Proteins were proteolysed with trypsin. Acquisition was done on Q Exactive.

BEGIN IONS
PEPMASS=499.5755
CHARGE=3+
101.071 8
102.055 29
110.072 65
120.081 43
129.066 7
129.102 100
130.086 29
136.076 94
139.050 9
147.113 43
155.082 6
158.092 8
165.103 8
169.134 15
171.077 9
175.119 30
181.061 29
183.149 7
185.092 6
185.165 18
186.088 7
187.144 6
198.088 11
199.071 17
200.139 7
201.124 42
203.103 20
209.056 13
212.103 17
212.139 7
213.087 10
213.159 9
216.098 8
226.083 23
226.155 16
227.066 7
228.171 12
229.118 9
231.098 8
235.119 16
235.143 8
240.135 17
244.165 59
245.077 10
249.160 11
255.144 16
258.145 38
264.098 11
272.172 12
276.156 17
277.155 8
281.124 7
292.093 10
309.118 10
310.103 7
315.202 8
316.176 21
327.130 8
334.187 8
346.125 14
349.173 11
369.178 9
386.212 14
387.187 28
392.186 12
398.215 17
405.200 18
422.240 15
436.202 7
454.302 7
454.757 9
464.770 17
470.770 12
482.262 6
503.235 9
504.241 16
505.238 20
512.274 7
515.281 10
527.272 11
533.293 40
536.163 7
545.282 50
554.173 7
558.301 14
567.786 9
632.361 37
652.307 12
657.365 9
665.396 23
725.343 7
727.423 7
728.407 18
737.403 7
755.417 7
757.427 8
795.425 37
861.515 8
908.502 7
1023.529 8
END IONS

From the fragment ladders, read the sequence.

Precursor m/z 499.5755, charge 3+, neutral mass 1495.705 Da.

y series, C-terminal end first, starting from the mass of water plus a proton (19.018):
y1 147.113: +128.095 = K
y2 276.156: +129.043 = E
y3 405.200: +129.044 = E
y4 533.293: +128.093 = K
y5 632.361: +99.068 = V
y6 795.425: +163.064 = Y
y7 908.502: +113.077 = L/I
y8 1023.529: +115.027 = D
From the final y ion to the whole peptide (MH+): 473.18 = a gap that this step does not resolve

Putting the steps together: {473.18}DLYVKEEK. This is not a full sequence. I and L are not distinguished.

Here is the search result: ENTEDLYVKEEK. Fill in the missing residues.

The gap of 473.18 is ENTE, calculated 473.176.
Whole peptide: calculated 1495.704 Da, measured 1495.705.

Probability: 0.99
Fragment assignments: y1 = 147.113 | y2 = 276.156 | y3 = 405.200 | y3++ = 203.103 | y4 = 533.293 | y5 = 632.361 | y6 = 795.425 | y6++ = 398.215 | y7 = 908.502 | y7++ = 454.757 | y8 = 1023.529 | y8++ = 512.274 | y1-H2O = 129.102 | y1-NH3 = 130.086 | y2-H2O = 258.145 | y3-H2O = 387.187 | y4-H2O = 515.281 | y9-H2O++ = 567.786 | b2-H2O = 226.083 | b2-NH3 = 227.066 | b3-H2O = 327.130 | a1 = 102.055 | a2 = 216.098 | internal-TED = 346.125 | Y immonium = 136.076